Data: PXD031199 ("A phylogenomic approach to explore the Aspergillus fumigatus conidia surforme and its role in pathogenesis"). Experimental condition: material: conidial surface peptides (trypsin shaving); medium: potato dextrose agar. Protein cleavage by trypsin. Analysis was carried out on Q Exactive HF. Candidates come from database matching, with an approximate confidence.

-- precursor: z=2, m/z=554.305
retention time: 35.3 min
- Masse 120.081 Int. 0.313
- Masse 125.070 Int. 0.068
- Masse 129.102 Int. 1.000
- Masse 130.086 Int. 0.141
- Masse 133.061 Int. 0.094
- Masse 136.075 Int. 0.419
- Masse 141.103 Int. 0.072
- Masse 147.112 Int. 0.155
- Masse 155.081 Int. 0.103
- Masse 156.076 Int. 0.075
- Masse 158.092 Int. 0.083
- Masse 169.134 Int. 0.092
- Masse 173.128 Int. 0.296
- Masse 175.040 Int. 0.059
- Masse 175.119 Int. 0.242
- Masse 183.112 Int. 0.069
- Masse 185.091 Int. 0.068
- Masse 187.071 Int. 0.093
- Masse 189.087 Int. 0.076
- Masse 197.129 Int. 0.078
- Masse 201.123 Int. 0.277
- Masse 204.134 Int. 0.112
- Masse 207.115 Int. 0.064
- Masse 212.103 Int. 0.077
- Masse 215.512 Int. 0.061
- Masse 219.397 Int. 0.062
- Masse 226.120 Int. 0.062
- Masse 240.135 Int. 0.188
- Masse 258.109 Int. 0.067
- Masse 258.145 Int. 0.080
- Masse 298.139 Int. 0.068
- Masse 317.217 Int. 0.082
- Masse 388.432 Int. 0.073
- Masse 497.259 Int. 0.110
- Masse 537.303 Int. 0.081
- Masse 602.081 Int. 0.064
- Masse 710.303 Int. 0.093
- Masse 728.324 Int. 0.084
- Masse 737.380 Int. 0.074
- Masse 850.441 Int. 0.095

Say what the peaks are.
y(1) = 147.112; y(2) = 204.134; y(3) = 317.217; y(5) = 537.303; y(7) = 737.380; b(2) = 258.145; y(1)-18 = 129.102; y(1)-17 = 130.086; b(2)-18 = 240.135; internal AEG = 258.109; Imm-Y = 136.075

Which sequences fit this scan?
KEIAEGYLGK (confidence 0.99)

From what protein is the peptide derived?
Endoplasmic reticulum chaperone BiP (bipA, P83616, Aspergillus niger), residues 173 to 182; it is shared, with other genes numbering 6.

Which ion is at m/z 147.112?
The annotation at m/z 147.112 is y(1), which stands for the last residue (K), charge 1+.